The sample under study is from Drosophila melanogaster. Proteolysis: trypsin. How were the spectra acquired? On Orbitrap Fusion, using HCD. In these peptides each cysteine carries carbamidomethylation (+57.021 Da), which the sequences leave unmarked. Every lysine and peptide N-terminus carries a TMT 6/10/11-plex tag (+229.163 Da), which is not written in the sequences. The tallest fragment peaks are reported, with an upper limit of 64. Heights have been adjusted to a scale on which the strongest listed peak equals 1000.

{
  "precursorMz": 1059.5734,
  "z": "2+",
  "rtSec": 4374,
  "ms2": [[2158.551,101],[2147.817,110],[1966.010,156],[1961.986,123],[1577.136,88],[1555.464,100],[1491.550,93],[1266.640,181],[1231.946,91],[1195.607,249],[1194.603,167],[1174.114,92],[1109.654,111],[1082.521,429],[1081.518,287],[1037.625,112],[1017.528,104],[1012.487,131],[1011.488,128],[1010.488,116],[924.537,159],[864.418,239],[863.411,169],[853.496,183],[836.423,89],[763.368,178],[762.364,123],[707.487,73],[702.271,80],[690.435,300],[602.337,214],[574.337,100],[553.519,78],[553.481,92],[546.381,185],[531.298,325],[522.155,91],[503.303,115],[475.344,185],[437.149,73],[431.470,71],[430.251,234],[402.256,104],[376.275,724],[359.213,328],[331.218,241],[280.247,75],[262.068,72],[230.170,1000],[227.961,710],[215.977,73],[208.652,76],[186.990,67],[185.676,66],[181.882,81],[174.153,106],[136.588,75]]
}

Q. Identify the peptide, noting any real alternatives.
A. EATACTFALAYGSAVK
Assignment confidence: 0.99

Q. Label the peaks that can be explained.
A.
376.275	y1
475.344	y2
546.381	y3
690.435	y5
853.496	y6
924.537	y7
1037.625	y8
359.213	b1
430.251	b2
531.298	b3
602.337	b4
762.364	b5
863.411	b6
1010.488	b7
1081.518	b8
1194.603	b9
331.218	a1
402.256	a2
503.303	a3
574.337	a4
230.170	cleaved tag
1011.488	b7 M+1
1012.487	b7 M+2

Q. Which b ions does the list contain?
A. b1, b2, b3, b4, b5, b6, b7, b8 and b9.